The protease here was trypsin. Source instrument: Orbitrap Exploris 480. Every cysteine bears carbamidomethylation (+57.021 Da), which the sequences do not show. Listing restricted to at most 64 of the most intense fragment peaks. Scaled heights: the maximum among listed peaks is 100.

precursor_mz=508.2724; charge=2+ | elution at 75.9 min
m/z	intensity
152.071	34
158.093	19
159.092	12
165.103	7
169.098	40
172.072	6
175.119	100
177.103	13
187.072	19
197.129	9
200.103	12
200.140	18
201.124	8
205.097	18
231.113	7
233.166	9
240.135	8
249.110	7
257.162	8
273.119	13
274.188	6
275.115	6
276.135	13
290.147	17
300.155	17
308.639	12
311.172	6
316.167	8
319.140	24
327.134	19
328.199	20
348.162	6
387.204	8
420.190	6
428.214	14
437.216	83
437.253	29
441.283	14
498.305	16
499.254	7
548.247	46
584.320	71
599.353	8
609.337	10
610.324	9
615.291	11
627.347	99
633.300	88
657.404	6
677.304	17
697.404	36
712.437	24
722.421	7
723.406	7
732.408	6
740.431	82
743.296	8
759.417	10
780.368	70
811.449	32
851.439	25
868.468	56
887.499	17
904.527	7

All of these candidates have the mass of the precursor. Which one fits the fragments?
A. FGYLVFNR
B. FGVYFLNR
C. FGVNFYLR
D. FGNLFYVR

FGNLFYVR, choice D. b and y ions that find a matching peak: 4 for A, 4 for B, 4 for C and 9 for D.

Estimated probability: 99%
Fragment assignments:
y1 175.119
y4 584.320
y7 868.468
y5 697.404
y6 811.449
y3 437.253
y7-17 851.439
b3 319.140
y1-17 158.093
b2 205.097
a2 177.103
y2-17 257.162
y2 274.188